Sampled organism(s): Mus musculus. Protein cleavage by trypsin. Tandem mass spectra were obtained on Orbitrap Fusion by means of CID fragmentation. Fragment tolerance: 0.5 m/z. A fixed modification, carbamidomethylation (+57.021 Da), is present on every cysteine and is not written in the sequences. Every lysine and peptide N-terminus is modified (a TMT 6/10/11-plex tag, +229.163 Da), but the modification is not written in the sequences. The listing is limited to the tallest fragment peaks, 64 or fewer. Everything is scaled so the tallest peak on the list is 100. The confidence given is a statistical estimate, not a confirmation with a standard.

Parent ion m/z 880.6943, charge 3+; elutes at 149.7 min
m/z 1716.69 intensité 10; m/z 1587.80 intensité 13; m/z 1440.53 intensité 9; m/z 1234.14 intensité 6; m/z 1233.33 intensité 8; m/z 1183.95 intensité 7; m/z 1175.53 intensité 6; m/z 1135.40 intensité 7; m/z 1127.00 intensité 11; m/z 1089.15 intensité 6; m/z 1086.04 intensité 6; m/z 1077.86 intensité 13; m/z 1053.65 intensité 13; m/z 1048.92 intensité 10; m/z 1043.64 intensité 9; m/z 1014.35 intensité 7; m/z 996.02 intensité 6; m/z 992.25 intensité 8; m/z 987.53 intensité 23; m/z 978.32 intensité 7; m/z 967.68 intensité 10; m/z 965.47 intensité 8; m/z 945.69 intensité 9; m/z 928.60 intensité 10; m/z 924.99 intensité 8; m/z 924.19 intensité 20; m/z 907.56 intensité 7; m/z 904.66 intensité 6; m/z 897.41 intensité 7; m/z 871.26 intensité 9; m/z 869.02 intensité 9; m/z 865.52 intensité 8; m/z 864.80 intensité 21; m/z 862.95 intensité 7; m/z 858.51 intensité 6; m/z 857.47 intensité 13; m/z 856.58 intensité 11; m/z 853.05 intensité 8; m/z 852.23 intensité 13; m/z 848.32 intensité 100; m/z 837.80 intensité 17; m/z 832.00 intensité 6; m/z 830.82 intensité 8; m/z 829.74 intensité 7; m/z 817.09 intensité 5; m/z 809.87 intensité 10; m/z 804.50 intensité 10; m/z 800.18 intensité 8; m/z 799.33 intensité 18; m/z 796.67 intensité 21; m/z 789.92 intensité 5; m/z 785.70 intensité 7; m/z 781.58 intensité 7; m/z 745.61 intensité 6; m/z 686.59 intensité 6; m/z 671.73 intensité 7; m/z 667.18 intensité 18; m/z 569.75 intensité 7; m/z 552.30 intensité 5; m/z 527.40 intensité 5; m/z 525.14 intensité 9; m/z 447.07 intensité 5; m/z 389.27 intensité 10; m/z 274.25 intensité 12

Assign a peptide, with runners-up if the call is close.
- TPEELEDDS[Phospho]DFEQEDYDVR (firm, 98%)

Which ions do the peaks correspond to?
274.25: y2+; 389.27: y3+; 527.40: y8++; 552.30: y4+; 667.18: y5+; 671.73: b10-H3PO4++; 686.59: b4+; 745.61: b11-H3PO4++; 781.58: b5-H2O+; 799.33: y12++ or b5+; 809.87: b12-H3PO4++; 848.32: parent-H3PO4+++; 907.56: y7-NH3+; 928.60: b6+; 987.53: b14++; 996.02: b15-H3PO4++; 1043.64: b7+; 1053.65: y8+; 1077.86: b16-H3PO4++; 1135.40: b17-H3PO4++; 1183.95: b17++; 1233.33: b18++; 1440.53: b10+; 1587.80: b11+; 1716.69: b12+